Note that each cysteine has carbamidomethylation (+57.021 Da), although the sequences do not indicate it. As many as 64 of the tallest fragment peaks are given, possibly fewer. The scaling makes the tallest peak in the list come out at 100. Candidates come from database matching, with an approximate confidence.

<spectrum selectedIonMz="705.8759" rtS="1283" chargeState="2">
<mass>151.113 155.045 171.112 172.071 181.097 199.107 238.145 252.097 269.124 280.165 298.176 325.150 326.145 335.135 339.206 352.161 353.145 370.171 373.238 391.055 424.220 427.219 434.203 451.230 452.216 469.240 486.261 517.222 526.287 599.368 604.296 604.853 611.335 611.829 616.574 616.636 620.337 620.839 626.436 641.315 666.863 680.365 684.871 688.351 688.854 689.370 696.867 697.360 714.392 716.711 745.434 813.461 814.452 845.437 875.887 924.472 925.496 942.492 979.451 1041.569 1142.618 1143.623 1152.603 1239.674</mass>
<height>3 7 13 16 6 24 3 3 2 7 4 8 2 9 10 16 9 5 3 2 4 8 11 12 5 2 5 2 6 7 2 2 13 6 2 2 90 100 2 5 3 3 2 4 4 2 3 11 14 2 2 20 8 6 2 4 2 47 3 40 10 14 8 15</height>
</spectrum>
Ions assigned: y5 at 599.368 | y6 at 714.392 | y7 at 813.461 | y8 at 942.492 | y9 at 1041.569 | y10 at 1142.618 | y11 at 1239.674 | y11++ at 620.337 | b2 at 172.071 | b3 at 269.124 | b4 at 370.171 | b5 at 469.240 | b7 at 697.360 | y11-H2O++ at 611.335 | y11-NH3++ at 611.829 | b2-NH3 at 155.045 | b3-NH3 at 252.097 | b4-H2O at 352.161 | b4-NH3 at 353.145 | b5-H2O at 451.230 | b5-NH3 at 452.216 | prec-H2O++ at 696.867 | int. PT-CO at 171.112 | int. PT-H2O at 181.097 | int. PT at 199.107 | int. PTV-H2O at 280.165 | int. PTV at 298.176 | int. PTVE at 427.219 | int. PTVEV at 526.287 | int. PTVEVD at 641.315 | y11++ iso1 at 620.839 | y10 iso1 at 1143.623
Likeliest peptide: GNPTVEVDLFTSK(+4)
Certainty: 0.99
Matched intensity: 81%
Backbone bonds with an ion: 7 of 12
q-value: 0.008
Protein's organism: Homo sapiens
Neutral mass: 1409.737 Da

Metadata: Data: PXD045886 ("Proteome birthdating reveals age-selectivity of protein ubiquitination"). Organism: Homo sapiens. Sample conditions: treatment: vehicle (DMSO). Proteins were subjected to digestion with trypsin. The instrument was Orbitrap Fusion Lumos, and the fragmentation method was HCD.